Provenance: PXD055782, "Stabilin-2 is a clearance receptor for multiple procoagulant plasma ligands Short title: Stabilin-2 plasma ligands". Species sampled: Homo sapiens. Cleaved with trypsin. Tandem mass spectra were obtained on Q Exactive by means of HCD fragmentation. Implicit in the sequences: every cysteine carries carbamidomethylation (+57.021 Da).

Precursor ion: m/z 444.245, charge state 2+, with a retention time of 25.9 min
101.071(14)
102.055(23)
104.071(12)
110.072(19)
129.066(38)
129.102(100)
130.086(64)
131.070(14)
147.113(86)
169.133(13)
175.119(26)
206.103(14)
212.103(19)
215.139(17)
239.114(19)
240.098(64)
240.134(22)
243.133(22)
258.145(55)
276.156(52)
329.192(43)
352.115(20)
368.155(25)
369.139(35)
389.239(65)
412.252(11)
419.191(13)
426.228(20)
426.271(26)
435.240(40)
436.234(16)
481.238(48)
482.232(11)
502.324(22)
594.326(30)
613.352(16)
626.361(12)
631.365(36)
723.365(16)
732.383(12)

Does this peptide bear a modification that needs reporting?
None.

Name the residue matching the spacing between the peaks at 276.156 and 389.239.
The gap is 113.083, which matches leucine or isoleucine (L/I), residue mass 113.084.

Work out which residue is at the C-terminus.
It is lysine (K).

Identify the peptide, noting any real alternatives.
{"QQEILEK": 0.99}

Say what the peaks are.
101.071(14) [a1]
102.055(23) [imm E]
104.071(12) [?]
110.072(19) [?]
129.066(38) [?]
129.102(100) [y1-18]
130.086(64) [y1-17]
131.070(14) [?]
147.113(86) [y1]
169.133(13) [?]
175.119(26) [?]
206.103(14) [?]
212.103(19) [?]
215.139(17) [internal EI-28]
239.114(19) [b2-18]
240.098(64) [b2-17]
240.134(22) [?]
243.133(22) [internal EI]
258.145(55) [y2-18]
276.156(52) [y2]
329.192(43) [?]
352.115(20) [?]
368.155(25) [b3-18]
369.139(35) [b3-17]
389.239(65) [y3]
412.252(11) [?]
419.191(13) [?]
426.228(20) [?]
426.271(26) [?]
435.240(40) [parent-18^2]
436.234(16) [?]
481.238(48) [b4-18]
482.232(11) [?]
502.324(22) [y4]
594.326(30) [b5-18]
613.352(16) [y5-18]
626.361(12) [?]
631.365(36) [y5]
723.365(16) [b6-18]
732.383(12) [?]

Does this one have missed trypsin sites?
No site was missed.